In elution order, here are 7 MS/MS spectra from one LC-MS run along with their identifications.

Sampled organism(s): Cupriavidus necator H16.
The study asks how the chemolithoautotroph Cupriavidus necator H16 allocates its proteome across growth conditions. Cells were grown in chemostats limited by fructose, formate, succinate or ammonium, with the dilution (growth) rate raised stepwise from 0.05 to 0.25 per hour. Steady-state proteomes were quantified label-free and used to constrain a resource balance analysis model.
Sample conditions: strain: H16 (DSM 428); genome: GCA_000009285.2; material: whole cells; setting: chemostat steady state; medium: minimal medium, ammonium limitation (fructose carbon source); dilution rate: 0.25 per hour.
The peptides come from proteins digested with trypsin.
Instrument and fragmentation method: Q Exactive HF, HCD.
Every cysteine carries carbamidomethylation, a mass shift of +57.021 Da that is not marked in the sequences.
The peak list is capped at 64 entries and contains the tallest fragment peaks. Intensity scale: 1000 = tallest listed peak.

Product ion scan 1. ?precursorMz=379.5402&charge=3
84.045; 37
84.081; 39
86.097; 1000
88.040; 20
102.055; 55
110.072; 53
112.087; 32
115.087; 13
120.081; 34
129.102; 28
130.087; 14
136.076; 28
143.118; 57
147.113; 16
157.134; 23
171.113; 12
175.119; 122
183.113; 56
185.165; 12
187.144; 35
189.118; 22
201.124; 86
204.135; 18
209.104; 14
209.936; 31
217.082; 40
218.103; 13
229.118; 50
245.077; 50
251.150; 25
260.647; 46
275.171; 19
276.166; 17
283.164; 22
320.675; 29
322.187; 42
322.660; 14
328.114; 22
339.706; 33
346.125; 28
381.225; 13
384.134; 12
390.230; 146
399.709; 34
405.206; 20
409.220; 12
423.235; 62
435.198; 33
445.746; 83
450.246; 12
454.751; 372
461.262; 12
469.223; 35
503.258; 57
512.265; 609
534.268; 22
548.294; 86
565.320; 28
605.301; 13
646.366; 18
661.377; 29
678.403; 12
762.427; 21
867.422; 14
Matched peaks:
  84.045 immonium E-H2O
  86.097 immonium L/I
  88.040 immonium D
  102.055 immonium E
  112.087 immonium R-NH3
  120.081 immonium F
  175.119 y1
  201.124 a2
  217.082 internal DE-CO
  229.118 b2
  245.077 internal DE
  283.164 y4 2+
  328.114 internal DET-H2O
  339.706 y5 2+
  346.125 internal DET
  381.225 y6-H2O 2+
  390.230 y6 2+
  445.746 y7-H2O 2+
  454.751 y7 2+
  461.262 y3-NH3
  503.258 y8-H2O 2+
  512.265 y8 2+
  548.294 y4-NH3
  565.320 y4
  661.377 y5-NH3
  678.403 y5
  762.427 y6-NH3
Best hit: LDETISFRR
Chance of being right: 0.99
Source protein: Succinate dehydrogenase iron-sulfur subunit (sdhB, Q0K8G0) | Observed mass: 1135.599 Da

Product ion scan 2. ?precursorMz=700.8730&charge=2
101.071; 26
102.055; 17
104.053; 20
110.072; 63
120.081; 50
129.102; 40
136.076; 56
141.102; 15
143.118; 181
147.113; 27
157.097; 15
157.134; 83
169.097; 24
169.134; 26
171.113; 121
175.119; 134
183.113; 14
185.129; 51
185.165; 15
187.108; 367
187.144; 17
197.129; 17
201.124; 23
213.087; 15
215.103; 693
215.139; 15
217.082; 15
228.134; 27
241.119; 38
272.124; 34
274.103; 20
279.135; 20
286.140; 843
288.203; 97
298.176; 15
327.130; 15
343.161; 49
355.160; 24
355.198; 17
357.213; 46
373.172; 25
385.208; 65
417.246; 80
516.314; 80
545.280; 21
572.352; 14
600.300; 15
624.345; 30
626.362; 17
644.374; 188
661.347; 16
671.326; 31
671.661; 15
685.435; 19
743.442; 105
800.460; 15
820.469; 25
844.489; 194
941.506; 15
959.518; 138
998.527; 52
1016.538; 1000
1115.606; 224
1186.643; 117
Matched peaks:
  101.071 immonium Q
  102.055 immonium E
  129.102 internal VG-CO
  143.118 internal VA-CO
  157.097 internal VG
  171.113 internal VA
  175.119 y1
  183.113 internal TV-H2O
  187.108 a2
  201.124 internal TV
  215.103 b2
  217.082 internal DT
  228.134 internal VQ
  272.124 internal VGD
  274.103 internal GDT
  286.140 b3
  288.203 y2
  343.161 internal AVGD
  357.213 a4
  373.172 internal VGDT
  385.208 b4
  417.246 y3
  516.314 y4
  626.362 y5-H2O
  644.374 y5
  743.442 y6
  844.489 y7
  941.506 y8-H2O
  959.518 y8
  998.527 y9-H2O
  1016.538 y9
  1115.606 y10
  1186.643 y11
Best hit: DVAVGDTVQVEIR
Chance of being right: 0.99
Source protein: Aminomethyltransferase (gcvT, Q0K5P5) | Observed mass: 1399.731 Da

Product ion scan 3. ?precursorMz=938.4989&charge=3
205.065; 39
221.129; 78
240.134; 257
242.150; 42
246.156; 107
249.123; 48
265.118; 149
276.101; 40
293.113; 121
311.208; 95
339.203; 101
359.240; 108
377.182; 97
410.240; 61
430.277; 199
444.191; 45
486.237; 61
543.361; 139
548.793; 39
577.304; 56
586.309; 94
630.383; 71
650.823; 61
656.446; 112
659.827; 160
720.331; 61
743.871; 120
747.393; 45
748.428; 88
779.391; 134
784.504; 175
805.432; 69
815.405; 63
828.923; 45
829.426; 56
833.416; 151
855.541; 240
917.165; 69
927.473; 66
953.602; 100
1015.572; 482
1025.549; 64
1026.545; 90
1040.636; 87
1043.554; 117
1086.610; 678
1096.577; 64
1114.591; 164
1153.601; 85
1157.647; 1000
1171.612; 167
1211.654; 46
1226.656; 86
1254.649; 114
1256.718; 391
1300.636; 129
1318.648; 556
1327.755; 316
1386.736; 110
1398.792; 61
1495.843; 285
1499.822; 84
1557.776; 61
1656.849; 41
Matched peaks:
  205.065 internal GM(+15.99)
  240.134 internal PAA
  242.150 internal QL
  246.156 y2
  265.118 a2
  276.101 internal AGM(+15.99)
  293.113 b2
  339.203 internal PLAG
  359.240 y3
  410.240 internal PAAVA
  430.277 y4
  486.237 internal PLAGM(+15.99)
  543.361 y5
  548.793 b10-H2O 2+
  577.304 b11-H2O 2+
  586.309 b11 2+
  650.823 b12-H2O 2+
  656.446 y6
  659.827 b12 2+
  720.331 b6
  743.871 b14 2+
  748.428 y15 2+
  779.391 b15 2+
  784.504 y7
  815.405 b7-H2O
  828.923 b16 2+
  829.426 b16 2+ iso1
  833.416 b7
  855.541 y8
  917.165 p-CH4SO 3+
  1015.572 y9
  1025.549 b9-H2O
  1043.554 b9
  1086.610 y10
  1096.577 b10-H2O
  1114.591 b10
  1153.601 b11-H2O
  1157.647 y11
  1171.612 b11
  1211.654 y24 2+
  1254.649 b12-CH4SO
  1256.718 y12
  1300.636 b12-H2O
  1318.648 b12
  1327.755 y13
  1398.792 y14
  1495.843 y15
  1557.776 b15
  1656.849 b16
Best hit: EYVDGRLPLAGM(+15.99)PAAVAACAQLLALAR
Chance of being right: 0.99
Source protein: Amidase related to nicotinamidase,Isochorismatase family (H16_A2496, Q0K8T7) | Observed mass: 2812.475 Da

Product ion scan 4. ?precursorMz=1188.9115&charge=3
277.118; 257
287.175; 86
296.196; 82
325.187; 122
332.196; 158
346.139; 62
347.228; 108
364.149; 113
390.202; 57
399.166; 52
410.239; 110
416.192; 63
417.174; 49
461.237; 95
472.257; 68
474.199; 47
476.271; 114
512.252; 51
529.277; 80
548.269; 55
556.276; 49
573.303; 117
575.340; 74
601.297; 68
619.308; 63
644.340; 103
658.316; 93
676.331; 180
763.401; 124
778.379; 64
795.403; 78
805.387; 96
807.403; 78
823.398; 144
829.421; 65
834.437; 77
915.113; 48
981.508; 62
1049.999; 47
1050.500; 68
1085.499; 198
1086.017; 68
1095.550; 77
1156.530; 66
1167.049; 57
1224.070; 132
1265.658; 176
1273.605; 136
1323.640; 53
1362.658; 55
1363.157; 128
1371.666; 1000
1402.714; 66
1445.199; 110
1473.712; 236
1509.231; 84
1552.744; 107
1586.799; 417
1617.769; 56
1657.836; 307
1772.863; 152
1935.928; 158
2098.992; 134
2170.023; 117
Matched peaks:
  277.118 internal FE
  296.196 internal PVV
  332.196 b3
  346.139 internal FES-H2O
  347.228 y3
  364.149 internal FES
  390.202 internal LFE
  410.239 internal PVVN
  461.237 b4
  476.271 y4
  548.269 b5
  573.303 internal PVVNY
  575.340 y5
  601.297 b6-H2O
  619.308 b6
  644.340 internal PVVNYA
  658.316 b7-H2O
  676.331 b7
  763.401 y7
  795.403 a8
  805.387 b8-H2O
  823.398 b8
  829.421 y16 2+
  834.437 y8
  981.508 y9
  1049.999 y19 2+
  1050.500 y19 2+ iso1
  1095.550 y10
  1167.049 y21 2+
  1224.070 y22 2+
  1265.658 y12
  1273.605 y23 2+
  1362.658 y25-H2O 2+
  1363.157 y25-NH3 2+
  1371.666 y25 2+
  1402.714 y13
  1445.199 y26 2+
  1473.712 y27 2+
  1509.231 y28 2+
  1552.744 y29 2+
  1586.799 y15
  1657.836 y16
  1772.863 y17
  1935.928 y18
  2098.992 y19
  2170.023 y20
Best hit: ALFESAGFPVVNYAYYDAPSHGLNFAGMVESLK
Chance of being right: 0.99
Source protein: Aminotransferase (tyrB1, Q0KCH9) | Observed mass: 3563.713 Da

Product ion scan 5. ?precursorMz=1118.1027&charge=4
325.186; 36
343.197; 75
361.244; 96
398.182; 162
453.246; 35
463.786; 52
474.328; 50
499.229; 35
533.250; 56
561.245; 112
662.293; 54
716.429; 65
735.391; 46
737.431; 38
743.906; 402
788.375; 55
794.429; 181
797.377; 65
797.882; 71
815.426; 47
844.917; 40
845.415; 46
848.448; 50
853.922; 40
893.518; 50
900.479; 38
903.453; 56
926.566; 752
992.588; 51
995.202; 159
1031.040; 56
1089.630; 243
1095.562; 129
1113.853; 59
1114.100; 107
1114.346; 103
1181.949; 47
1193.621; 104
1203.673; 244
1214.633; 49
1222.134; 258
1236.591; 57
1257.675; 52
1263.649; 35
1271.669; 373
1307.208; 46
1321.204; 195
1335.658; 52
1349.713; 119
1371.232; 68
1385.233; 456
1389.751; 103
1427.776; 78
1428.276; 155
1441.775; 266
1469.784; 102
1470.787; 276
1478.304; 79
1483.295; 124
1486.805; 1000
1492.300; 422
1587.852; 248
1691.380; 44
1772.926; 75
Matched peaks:
  325.186 internal PLN
  343.197 internal QIT
  361.244 y3
  398.182 internal PWN
  453.246 internal PLNQ
  463.786 y8 2+
  474.328 y4
  499.229 internal TPWN
  561.245 internal PWNY
  716.429 y6
  735.391 y12-NH3 2+
  743.906 y12 2+
  788.375 b14-H2O 2+
  794.429 y13 2+
  797.377 b14 2+
  797.882 b14 2+ iso1
  844.917 b15-H2O 2+
  845.415 b15-NH3 2+
  853.922 b15 2+
  903.453 b16 2+
  926.566 y8
  995.202 b28 3+
  1031.040 b18 2+
  1089.630 y9
  1095.562 b19 2+
  1113.853 p-NH3 4+
  1114.100 p-NH3 4+ iso1
  1114.346 p-NH3 4+ iso2
  1181.949 b32 3+
  1193.621 b21 2+
  1203.673 y10
  1222.134 b22 2+
  1236.591 b10
  1271.669 b23 2+
  1321.204 b24 2+
  1335.658 b11
  1349.713 b25 2+
  1385.233 b26 2+
  1389.751 y11
  1441.775 b27 2+
  1469.784 y12-NH3
  1483.295 b28-H2O 2+
  1486.805 y12
  1492.300 b28 2+
  1587.852 y13
Best hit: LLDGFRFEEEVGNSLVVREPVGVVGAITPWNYPLNQITLK
Chance of being right: 0.99
Source protein: Aldehyde dehydrogenase family protein (H16_A1919, Q0KAF1) | Observed mass: 4468.382 Da

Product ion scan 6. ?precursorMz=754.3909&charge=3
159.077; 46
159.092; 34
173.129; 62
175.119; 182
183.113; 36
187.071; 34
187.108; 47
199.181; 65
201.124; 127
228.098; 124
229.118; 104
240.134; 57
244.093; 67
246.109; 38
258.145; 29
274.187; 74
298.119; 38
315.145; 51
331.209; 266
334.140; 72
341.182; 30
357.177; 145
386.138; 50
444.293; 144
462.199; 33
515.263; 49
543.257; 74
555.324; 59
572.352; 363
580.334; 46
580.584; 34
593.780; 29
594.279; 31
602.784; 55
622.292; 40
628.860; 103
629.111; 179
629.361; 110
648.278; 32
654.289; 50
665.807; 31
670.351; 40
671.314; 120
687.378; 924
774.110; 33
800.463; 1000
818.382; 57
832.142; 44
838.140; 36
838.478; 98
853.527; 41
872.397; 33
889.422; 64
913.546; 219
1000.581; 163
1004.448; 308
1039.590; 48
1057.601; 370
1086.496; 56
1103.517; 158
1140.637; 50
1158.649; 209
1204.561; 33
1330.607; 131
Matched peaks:
  159.077 internal TG
  159.092 immonium W
  175.119 y1
  187.071 internal AD
  201.124 a2
  228.098 internal TGS-H2O
  229.118 b2
  240.134 internal VTG-H2O
  244.093 internal DQ
  246.109 internal TGS
  258.145 internal VTG
  274.187 y2
  315.145 internal QW
  331.209 y3
  334.140 internal FAD
  357.177 b3
  444.293 y4
  462.199 internal QFAD
  515.263 a4
  543.257 b4
  555.324 y5-NH3
  572.352 y5
  629.361 y12 2+
  654.289 b5-NH3
  670.351 y6-NH3
  671.314 b5
  687.378 y6
  800.463 y7
  818.382 b6
  872.397 b7-NH3
  889.422 b7
  913.546 y8
  1000.581 y9
  1004.448 b8
  1039.590 y10-H2O
  1057.601 y10
  1086.496 b9-NH3
  1103.517 b9
  1140.637 y11-H2O
  1158.649 y11
  1204.561 b10
  1330.607 b12-H2O
Best hit: LDQWQFADVTGSLIDQLGVR
Chance of being right: 0.99
Source protein: Alkyl hydroperoxide reductase C (BJN34_07395, A0A1U9ULR7) | Observed mass: 2260.151 Da

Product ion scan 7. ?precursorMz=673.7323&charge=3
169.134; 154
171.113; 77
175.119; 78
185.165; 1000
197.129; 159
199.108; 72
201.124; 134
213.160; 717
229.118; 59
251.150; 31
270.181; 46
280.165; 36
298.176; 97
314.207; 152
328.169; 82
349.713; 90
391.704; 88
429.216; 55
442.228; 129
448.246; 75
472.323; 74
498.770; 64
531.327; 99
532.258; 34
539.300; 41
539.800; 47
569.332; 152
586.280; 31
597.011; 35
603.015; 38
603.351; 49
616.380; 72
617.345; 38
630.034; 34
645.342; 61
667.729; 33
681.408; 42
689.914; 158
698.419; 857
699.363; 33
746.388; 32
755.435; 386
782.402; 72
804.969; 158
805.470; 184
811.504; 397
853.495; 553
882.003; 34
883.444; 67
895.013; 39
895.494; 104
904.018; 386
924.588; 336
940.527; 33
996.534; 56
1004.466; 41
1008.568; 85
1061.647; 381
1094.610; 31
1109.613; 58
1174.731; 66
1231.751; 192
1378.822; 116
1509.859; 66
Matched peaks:
  169.134 internal PV-CO
  171.113 internal GL
  175.119 y1
  185.165 a2
  197.129 internal PV
  199.108 internal TP
  201.124 internal VT
  213.160 b2
  251.150 internal LH
  280.165 internal VTP-H2O
  298.176 internal VTP
  314.207 b3
  328.169 internal PVM
  349.713 y6 2+
  429.216 internal TPVM
  472.323 y4
  531.327 y9 2+
  532.258 internal PVMFG
  539.300 b10-H2O 2+
  539.800 b10-H2O 2+ iso1
  569.332 y15 3+
  603.015 y16 3+
  603.351 y16 3+ iso1
  616.380 y11 2+
  645.342 internal PVMFGL
  667.729 p-H2O 3+
  689.914 y12 2+
  698.419 y6
  755.435 y13 2+
  804.969 y14 2+
  805.470 y14 2+ iso1
  811.504 y7
  853.495 y15 2+
  895.013 y16-H2O 2+
  904.018 y16 2+
  924.588 y8
  940.527 b9-H2O
  1061.647 y9
  1174.731 y10
  1231.751 y11
  1378.822 y12
  1509.859 y13
Best hit: LVTPVMFGLHLLPELLAR
Chance of being right: 0.99
Source protein: LysR family transcriptional regulator (H16_A3705, Q0K5G0) | Observed mass: 2018.175 Da